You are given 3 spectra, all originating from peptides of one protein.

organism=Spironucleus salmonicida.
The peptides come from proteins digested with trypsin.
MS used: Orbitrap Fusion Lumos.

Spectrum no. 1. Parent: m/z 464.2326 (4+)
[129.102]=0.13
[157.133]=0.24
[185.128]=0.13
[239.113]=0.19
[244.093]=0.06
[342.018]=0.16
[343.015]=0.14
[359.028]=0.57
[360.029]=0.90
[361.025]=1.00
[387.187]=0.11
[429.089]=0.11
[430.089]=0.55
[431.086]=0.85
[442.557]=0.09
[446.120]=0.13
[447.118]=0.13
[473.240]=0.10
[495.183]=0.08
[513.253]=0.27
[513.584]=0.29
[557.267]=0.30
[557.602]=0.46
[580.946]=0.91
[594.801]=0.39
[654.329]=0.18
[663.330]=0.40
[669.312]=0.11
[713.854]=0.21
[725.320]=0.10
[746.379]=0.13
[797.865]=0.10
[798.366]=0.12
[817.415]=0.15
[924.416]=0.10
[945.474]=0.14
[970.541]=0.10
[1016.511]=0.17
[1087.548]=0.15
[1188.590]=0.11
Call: IADQTHTAAGAAARDQEK
Match confidence: very high
Fragment ions: y1-H2O (129.102); a2 (157.133); b2 (185.128); y3-NH3 (387.187); y13 3+ (442.557); y9 2+ (473.240); y16 3+ (557.267); y16 3+ isotope (557.602); y17 3+ (580.946); y12 2+ (594.801); y13-H2O 2+ (654.329); y13 2+ (663.330); y14 2+ (713.854); y6 (746.379); y7 (817.415); y9 (945.474); y10 (1016.511); y11 (1087.548); y12 (1188.590)

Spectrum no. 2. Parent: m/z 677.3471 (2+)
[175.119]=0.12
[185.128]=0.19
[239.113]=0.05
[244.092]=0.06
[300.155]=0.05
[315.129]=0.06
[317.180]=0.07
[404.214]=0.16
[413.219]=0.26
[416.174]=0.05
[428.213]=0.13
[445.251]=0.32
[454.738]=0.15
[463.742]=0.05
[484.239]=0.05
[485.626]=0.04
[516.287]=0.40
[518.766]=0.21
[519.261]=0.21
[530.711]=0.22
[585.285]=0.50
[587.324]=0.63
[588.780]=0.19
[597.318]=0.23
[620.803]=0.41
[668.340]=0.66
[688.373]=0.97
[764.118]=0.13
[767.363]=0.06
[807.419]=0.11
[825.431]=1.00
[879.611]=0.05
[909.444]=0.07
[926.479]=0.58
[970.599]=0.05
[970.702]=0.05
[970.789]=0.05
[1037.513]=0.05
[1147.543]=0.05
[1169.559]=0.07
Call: IADQTHTAAGAAAR
Match confidence: very high
Fragment ions: y1 (175.119); b2 (185.128); internal TH (239.113); internal DQ (244.092); b3 (300.155); internal ADQ (315.129); y9-H2O 2+ (404.214); y9 2+ (413.219); internal ADQT (416.174); b4 (428.213); y5 (445.251); y10-H2O 2+ (454.738); y10 2+ (463.742); y6 (516.287); y11-H2O 2+ (518.766); y12 2+ (585.285); y7 (587.324); y13 2+ (620.803); precursor-H2O 2+ (668.340); y8 (688.373); b7 (767.363); y9-H2O (807.419); y9 (825.431); b9 (909.444); y10 (926.479); y12 (1169.559)

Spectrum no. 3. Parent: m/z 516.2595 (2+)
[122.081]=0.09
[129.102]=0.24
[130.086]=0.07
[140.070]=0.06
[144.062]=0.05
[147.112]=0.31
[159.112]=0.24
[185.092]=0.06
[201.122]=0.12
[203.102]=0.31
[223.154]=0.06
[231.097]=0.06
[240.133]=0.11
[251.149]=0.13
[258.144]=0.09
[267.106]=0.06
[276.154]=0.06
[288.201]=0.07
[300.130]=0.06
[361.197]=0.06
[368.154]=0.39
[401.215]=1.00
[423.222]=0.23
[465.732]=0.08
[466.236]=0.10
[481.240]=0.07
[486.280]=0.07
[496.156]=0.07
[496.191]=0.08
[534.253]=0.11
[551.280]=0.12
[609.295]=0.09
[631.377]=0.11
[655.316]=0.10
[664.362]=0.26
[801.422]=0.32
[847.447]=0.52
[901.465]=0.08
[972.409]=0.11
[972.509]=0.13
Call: TEHLQFEK
Match confidence: very high
Fragment ions: y1-H2O (129.102); y1-NH3 (130.086); y1 (147.112); a2 (203.102); internal HL-CO (223.154); b2 (231.097); internal HL (251.149); y2-H2O (258.144); internal EH (267.106); y2 (276.154); b3 (368.154); y6 2+ (401.215); y3 (423.222); y7 2+ (465.732); b4 (481.240); y4-NH3 (534.253); y4 (551.280); b5 (609.295); y5 (664.362); y6 (801.422)

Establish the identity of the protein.
Flagellar outer dynein arm-docking complex protein (SS50377_19062, V6LAU6).

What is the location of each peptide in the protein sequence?
IADQTHTAAGAAAR (53-66), IADQTHTAAGAAARDQEK (53-70), TEHLQFEK (164-171).

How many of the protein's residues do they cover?
In residues: 26 of 506, or 5%.